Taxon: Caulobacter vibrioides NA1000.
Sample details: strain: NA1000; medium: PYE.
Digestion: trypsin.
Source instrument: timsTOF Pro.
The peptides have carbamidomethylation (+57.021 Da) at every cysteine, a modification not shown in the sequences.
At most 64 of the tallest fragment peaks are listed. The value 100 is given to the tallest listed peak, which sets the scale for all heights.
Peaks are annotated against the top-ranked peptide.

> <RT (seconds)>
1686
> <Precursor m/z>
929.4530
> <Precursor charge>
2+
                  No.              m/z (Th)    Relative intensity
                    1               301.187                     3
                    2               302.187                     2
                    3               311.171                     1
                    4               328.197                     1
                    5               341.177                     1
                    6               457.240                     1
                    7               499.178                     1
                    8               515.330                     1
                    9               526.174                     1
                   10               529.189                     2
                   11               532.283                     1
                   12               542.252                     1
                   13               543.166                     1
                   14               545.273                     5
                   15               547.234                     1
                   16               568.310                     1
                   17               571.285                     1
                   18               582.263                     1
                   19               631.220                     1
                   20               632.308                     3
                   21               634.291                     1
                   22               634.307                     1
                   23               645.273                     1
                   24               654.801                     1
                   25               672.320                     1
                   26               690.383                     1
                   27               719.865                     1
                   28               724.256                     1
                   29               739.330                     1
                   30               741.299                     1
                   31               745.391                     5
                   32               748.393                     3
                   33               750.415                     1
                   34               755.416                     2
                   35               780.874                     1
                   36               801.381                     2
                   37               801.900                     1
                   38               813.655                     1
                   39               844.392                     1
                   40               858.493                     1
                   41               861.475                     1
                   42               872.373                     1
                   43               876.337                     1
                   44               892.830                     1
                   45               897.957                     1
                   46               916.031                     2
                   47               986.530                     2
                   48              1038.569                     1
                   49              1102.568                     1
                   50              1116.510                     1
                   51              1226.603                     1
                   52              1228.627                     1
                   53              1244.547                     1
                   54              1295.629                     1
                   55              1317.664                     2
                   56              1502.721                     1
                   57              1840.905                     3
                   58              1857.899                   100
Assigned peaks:
y3+ 301.187
y5+ 545.273
y6+ 632.308
y7+ 745.391
y10+ 986.530
y16+ 1502.721
y19++ 844.392
b7+ 542.252
b11+ 872.373
b15+ 1226.603
y6-CH4SO+ 568.310
b10-H2O+ 739.330
b16-H2O+ 1295.629
prec+ 1857.899
Peptide candidates:
  IGGAGEGGASDGAILSPM(+15.99)PGK | 90%
Formula: C77H128N22O29S; Calculated mass: 1856.8938 Da; Bonds covered: 8 of 20; Protein match: Methylcrotonyl-CoA carboxylase biotin-containing subunit (CCNA_02250, A0A0H3C9X8); Position in protein: 571-591; Species: Caulobacter vibrioides